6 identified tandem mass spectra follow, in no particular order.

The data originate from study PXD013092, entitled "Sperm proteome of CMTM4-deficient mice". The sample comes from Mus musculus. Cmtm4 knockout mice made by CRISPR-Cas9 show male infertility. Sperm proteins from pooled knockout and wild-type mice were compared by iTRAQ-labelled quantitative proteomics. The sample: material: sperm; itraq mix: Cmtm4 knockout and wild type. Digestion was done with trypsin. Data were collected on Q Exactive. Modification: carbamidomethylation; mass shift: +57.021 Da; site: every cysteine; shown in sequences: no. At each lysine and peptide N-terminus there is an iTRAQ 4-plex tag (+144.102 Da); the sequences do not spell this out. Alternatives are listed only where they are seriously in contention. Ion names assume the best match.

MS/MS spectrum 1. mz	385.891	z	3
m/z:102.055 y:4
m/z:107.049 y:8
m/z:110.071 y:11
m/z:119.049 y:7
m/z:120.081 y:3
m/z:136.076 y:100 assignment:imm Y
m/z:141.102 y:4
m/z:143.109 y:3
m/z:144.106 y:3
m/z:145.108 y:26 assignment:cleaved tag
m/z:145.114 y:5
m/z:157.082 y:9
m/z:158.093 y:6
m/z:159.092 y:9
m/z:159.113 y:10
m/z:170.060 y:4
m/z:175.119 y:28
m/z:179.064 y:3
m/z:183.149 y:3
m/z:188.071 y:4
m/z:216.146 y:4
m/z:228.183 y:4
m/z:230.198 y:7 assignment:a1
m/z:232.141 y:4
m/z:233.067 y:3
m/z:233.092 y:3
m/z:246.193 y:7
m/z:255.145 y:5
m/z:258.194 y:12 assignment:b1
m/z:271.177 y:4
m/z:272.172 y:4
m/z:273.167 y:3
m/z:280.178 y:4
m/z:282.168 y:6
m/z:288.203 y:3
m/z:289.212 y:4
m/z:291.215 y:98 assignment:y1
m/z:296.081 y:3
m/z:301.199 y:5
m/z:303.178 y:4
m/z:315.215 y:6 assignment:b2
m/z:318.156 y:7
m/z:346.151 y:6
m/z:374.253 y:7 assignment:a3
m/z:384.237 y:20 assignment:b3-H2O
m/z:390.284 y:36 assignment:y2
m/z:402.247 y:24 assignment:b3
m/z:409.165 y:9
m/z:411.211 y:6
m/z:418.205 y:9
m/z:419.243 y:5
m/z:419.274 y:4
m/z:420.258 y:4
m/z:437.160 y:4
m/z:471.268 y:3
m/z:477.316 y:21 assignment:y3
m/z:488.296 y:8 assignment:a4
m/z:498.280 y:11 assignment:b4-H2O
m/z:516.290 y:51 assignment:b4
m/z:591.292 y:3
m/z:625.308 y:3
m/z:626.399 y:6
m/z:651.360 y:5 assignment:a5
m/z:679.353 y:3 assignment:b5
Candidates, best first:
  IGSNYSVK [0.99]
Formula: C46[13C]6H86N12[15N]2O15
Monoisotopic mass: 1154.6539 Da
Intensity explained: 62%
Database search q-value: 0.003

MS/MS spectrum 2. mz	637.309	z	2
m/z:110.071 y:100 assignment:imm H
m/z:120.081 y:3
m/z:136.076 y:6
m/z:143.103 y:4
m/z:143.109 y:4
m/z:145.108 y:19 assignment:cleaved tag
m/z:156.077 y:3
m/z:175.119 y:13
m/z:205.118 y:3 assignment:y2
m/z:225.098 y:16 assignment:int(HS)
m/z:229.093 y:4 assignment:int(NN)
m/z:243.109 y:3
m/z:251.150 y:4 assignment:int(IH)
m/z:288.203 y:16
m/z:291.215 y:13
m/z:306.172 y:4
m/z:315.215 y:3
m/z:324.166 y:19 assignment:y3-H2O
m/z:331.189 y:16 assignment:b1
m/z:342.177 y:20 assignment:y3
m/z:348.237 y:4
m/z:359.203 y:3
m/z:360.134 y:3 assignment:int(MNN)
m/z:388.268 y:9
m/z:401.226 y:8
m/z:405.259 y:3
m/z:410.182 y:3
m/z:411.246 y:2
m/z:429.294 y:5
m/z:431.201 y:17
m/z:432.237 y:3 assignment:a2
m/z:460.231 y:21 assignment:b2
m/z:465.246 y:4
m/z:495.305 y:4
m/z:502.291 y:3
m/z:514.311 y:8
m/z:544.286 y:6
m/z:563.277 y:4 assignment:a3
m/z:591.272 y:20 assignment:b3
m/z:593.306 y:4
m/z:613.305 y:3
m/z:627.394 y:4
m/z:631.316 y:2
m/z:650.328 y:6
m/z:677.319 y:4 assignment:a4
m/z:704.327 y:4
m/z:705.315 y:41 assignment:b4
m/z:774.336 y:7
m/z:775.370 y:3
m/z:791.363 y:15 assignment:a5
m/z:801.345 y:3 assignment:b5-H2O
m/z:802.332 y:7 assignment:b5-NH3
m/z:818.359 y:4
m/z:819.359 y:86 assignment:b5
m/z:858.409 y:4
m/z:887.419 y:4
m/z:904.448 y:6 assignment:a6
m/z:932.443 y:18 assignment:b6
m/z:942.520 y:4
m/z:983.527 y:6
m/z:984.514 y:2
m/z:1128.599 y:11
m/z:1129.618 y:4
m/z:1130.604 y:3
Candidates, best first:
  WEMNNIHSV [0.99]
Formula: C53[13C]3H84N15[15N]O16S
Monoisotopic mass: 1272.6043 Da
Intensity explained: 66%
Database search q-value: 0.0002

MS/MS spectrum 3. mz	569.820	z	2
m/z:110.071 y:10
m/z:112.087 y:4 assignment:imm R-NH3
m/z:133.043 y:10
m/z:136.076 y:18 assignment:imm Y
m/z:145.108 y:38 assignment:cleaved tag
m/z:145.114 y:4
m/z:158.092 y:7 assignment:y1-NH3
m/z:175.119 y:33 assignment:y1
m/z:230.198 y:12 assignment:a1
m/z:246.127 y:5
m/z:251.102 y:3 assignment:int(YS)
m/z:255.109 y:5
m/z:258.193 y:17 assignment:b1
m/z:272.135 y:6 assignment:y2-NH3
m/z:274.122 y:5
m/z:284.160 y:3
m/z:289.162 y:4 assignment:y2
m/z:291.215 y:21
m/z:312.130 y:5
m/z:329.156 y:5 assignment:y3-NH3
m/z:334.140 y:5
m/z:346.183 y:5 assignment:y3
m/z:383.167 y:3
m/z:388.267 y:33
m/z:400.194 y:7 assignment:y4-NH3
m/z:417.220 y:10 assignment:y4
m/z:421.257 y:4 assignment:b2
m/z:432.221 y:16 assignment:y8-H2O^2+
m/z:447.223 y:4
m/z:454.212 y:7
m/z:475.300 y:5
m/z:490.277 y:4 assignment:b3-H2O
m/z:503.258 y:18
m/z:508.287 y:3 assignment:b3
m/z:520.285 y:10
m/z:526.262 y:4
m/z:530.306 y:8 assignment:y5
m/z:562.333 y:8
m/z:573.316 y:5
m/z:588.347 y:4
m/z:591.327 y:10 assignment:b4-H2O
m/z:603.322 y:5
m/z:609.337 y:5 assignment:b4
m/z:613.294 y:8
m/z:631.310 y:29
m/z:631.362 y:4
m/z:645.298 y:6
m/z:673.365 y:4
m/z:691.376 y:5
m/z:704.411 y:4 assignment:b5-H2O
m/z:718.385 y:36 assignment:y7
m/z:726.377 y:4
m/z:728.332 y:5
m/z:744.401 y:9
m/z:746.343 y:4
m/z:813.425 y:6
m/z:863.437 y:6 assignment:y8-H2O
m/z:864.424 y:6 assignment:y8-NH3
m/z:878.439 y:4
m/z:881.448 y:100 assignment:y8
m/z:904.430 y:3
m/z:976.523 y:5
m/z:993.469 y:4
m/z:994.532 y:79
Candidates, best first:
  IYSTLAGNR [0.99]
Formula: C47[13C]3H83N14[15N]O15
Monoisotopic mass: 1137.6264 Da
Intensity explained: 51%
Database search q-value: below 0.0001

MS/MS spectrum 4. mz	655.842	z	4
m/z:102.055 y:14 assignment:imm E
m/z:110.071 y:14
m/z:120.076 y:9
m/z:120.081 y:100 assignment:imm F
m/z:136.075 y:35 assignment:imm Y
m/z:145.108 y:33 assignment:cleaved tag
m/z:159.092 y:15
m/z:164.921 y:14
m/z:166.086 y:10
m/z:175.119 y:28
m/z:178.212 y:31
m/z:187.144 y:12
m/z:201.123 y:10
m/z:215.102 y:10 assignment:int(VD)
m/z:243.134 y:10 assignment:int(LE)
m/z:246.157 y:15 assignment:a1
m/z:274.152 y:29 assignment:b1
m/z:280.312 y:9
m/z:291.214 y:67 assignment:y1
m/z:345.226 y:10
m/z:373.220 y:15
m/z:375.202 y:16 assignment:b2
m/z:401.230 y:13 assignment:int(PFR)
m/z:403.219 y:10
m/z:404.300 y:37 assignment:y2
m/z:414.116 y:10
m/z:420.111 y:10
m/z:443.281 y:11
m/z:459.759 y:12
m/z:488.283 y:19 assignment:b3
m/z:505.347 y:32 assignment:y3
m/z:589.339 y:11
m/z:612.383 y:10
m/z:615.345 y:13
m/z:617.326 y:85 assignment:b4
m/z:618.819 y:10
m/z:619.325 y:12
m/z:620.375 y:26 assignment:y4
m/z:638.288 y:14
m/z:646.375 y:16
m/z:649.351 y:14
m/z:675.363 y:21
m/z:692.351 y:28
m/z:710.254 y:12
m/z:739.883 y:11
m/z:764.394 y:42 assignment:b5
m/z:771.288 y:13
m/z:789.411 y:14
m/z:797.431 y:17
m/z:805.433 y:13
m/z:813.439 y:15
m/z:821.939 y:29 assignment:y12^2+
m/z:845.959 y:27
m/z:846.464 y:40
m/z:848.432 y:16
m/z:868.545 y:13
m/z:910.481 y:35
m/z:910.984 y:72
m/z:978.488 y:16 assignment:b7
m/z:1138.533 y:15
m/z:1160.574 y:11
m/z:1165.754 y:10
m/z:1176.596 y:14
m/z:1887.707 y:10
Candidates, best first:
  ETLEFVDPFRPYQSFDTLK [0.99]
Formula: C117[13C]6H182N26[15N]2O35
Monoisotopic mass: 2619.3464 Da
Intensity explained: 46%
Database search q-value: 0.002

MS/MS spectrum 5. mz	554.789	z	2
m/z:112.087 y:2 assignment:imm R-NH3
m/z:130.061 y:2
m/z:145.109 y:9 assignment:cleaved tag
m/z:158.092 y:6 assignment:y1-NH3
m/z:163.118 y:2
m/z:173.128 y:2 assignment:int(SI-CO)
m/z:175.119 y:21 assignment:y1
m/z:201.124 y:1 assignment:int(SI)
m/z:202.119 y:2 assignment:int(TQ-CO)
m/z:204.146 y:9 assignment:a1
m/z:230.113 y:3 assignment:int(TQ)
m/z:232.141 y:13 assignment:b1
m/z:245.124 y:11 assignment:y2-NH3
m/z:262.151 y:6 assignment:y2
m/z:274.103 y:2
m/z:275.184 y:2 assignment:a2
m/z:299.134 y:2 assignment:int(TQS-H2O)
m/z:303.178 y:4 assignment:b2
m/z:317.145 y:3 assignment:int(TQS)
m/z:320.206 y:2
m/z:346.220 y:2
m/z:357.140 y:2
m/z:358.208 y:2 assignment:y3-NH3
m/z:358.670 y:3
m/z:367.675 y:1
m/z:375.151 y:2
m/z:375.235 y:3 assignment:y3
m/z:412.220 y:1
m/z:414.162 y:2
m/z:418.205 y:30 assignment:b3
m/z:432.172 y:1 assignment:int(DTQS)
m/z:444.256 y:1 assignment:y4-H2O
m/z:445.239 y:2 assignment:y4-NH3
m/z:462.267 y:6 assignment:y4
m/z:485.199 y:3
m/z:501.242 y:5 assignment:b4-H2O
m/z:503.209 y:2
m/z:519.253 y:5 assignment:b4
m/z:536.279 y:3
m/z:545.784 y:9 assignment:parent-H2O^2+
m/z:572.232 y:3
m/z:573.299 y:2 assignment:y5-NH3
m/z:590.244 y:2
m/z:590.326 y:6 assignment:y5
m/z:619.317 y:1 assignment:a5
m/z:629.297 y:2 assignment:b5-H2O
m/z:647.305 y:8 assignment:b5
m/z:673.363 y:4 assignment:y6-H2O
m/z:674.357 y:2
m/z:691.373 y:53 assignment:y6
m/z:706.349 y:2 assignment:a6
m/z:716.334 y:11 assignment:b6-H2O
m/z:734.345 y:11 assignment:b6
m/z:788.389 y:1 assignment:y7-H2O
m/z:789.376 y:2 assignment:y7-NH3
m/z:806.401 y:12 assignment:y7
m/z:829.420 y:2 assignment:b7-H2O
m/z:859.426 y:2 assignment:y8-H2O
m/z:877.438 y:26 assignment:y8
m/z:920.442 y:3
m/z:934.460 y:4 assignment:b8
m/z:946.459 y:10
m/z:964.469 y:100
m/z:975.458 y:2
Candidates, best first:
  SADTQSISR [0.99]
Formula: C41[13C]3H77N14[15N]O18
Monoisotopic mass: 1107.5642 Da
Intensity explained: 67%
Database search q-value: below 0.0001

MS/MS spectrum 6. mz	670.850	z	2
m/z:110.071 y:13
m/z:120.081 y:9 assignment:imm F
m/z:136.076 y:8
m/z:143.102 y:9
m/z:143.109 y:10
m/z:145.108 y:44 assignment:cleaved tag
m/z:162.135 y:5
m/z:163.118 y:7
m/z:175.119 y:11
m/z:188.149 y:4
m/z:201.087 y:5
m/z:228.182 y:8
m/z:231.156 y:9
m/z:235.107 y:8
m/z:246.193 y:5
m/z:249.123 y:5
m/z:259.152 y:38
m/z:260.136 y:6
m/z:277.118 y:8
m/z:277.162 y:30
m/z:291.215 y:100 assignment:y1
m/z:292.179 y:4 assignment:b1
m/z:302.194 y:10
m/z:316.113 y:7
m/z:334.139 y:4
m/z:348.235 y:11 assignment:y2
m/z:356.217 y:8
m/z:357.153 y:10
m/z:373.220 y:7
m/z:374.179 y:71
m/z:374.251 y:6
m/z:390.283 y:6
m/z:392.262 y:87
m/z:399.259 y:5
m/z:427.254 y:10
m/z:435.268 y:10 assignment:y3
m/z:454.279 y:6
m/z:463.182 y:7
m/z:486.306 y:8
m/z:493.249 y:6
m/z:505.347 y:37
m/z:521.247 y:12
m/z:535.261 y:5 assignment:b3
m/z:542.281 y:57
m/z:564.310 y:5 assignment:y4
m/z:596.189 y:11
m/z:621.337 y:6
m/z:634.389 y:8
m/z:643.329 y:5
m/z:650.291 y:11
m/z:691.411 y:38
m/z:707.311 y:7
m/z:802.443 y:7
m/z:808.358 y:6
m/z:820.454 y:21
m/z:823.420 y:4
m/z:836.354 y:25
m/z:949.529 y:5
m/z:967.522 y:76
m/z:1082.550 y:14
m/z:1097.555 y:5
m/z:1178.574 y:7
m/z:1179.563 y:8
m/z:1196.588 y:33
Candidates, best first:
  FQDELESGK [0.90]
Formula: C53[13C]6H93N13[15N]2O20
Monoisotopic mass: 1339.6863 Da
Intensity explained: 18%
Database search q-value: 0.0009